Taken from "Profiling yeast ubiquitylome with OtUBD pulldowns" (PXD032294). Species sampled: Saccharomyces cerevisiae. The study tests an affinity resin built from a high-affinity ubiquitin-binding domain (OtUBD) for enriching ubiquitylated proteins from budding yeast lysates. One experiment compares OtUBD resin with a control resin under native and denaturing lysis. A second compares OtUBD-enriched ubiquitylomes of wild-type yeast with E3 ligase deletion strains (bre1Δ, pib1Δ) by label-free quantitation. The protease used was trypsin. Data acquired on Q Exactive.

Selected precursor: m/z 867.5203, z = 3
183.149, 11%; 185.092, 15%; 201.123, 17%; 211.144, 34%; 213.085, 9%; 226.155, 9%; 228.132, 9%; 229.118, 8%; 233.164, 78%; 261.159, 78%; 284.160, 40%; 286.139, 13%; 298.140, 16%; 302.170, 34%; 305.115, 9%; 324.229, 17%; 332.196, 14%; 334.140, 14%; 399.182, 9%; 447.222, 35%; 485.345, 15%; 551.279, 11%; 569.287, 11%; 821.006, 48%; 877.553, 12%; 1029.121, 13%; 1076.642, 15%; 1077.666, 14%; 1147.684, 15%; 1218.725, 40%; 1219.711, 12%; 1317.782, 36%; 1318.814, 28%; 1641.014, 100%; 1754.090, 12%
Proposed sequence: LFADVTTVLPLIVAATFASGKPIKK
Confidence: 90%
Molecular formula: C124H206N28O32; Calculated monoisotopic mass: 2599.5353 Da; Precursor mass error: +1.5 ppm; Bonds covered: 10 of 24; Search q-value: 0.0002; Protein match: Deoxyhypusine synthase (DYS1, P38791)
Ion assignments: 183.149 [LP-CO internal], 201.123 [VT internal], 211.144 [LP internal], 226.155 [KP internal], 233.164 [a2], 261.159 [b2], 284.160 [VTT-H2O internal], 286.139 [ADV internal], 302.170 [VTT internal], 324.229 [LPL internal], 332.196 [b3], 334.140 [FAD internal], 447.222 [b4], 485.345 [y4], 821.006 [y16^2], 877.553 [y17^2], 1076.642 [y10], 1077.666 [y21^2], 1147.684 [y11], 1218.725 [y12], 1317.782 [y13], 1641.014 [y16], 1754.090 [y17]